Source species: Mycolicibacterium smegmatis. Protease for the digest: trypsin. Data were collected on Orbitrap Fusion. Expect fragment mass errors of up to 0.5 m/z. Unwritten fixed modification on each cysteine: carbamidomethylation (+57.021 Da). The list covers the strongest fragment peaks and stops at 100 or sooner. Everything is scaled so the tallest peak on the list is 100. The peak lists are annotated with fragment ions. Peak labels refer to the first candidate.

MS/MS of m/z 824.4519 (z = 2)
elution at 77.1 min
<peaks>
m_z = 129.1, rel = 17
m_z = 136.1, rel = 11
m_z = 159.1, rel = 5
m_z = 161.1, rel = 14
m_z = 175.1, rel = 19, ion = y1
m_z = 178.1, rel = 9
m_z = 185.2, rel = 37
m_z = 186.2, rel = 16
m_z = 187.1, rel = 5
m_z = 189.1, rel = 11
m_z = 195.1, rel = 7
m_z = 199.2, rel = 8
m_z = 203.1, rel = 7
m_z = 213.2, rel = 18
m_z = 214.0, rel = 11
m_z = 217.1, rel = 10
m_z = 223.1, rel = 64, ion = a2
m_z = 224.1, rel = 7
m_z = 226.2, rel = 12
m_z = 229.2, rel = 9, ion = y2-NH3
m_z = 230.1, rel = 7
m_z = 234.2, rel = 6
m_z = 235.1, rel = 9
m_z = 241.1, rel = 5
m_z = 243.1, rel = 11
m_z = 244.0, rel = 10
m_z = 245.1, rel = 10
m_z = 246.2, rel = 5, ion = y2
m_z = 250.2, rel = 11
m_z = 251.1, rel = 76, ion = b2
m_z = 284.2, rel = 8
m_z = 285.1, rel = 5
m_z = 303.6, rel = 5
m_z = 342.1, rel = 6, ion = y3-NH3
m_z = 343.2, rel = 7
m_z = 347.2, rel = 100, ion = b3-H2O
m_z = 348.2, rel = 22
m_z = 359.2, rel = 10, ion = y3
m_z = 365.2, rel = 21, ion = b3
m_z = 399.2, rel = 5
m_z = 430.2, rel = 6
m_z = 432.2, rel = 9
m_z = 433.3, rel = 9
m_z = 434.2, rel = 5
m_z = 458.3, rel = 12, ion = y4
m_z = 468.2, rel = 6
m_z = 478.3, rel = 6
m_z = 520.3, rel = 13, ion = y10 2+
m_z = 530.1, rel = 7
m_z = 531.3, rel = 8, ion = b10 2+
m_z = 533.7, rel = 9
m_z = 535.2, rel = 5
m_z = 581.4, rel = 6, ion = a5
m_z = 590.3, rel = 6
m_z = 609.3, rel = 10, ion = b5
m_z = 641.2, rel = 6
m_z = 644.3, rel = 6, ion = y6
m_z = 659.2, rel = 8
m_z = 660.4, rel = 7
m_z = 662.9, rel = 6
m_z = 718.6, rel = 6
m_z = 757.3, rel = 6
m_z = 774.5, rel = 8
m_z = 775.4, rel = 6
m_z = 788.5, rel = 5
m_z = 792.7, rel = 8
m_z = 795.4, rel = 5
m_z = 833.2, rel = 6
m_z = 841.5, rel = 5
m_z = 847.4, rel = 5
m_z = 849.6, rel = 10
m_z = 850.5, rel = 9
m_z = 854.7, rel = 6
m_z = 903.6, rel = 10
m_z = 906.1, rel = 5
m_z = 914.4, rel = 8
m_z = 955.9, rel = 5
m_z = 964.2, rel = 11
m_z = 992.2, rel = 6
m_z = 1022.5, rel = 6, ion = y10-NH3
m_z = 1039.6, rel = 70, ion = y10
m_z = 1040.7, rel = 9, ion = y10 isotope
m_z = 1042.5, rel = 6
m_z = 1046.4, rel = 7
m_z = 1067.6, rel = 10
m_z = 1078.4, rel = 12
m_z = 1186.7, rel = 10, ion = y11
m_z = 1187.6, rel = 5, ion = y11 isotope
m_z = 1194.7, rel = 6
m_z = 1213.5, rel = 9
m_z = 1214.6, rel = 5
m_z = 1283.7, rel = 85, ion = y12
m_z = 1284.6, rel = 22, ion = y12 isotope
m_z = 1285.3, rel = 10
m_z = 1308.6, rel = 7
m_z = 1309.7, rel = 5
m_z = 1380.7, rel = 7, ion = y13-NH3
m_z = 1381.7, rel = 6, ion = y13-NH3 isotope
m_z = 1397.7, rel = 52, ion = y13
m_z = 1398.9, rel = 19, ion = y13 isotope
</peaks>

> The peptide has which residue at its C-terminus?
R, that is, arginine.

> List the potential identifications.
HLNPFPANLGEVLAR 99%

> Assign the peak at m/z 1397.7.
The m/z 1397.7 peak is y13, meaning the last 13 residues (NPFPANLGEVLAR), charge 1+.

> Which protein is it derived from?
Pyruvate synthase (MSMEG_4646, A0R171), residues 551 to 565.